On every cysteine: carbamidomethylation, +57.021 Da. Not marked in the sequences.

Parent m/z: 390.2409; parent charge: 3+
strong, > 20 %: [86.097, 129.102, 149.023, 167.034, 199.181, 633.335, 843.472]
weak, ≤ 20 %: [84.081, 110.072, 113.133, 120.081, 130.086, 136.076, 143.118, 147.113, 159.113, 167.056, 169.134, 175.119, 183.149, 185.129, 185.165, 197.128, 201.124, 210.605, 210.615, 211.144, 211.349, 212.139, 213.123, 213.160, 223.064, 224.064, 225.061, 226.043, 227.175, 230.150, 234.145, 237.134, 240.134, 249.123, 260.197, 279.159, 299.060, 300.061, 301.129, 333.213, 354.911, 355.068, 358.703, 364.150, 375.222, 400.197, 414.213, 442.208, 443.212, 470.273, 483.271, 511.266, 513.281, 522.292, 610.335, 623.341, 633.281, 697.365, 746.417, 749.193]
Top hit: LIVPIYHVSK (confidence 99%)
Modified residues: none | Molecular formula: C57H93N13O13 | Monoisotopic mass: 1167.7016 Da | Protein: Putative glycosyltransferase family 2 (NCAV_1082, A0A2K5ARM8) | Location: 299-308 | Neutral mass: 1167.701 Da | Order not fixed by the main ion series: none
Identified fragments: imm. K-NH3 84.08, imm. L/I 86.10, imm. H 110.07, y1-H2O 129.10, y1-NH3 130.09, imm. Y 136.08, y1 147.11, a2 199.18, b2 227.18, y2 234.15, y3 333.21, int. YHV 400.20, int. IYH 414.21, y4 470.27, int. PIYH 511.27, int. IYHV 513.28, int. PIYHV 610.34, y5 633.34, int. PIYHVS 697.37, y6 746.42, y7 843.47

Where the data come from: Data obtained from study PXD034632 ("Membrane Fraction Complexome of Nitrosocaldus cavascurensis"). Source organism: Candidatus Nitrosocaldus cavascurensis. Experimental condition: material: cell membrane fraction; medium: freshwater medium with 1 mM ammonium chloride and 1 mM pyruvate; setting: bioreactor batch culture at 68 °C, pH 7.0; extract: n-dodecyl-beta-D-maltoside solubilized membrane proteins, blue-native PAGE gel bands. Proteolytic enzyme: trypsin. MS/MS acquired on Q Exactive HF. Charge deconvolution was applied to those fragments whose charge was readable.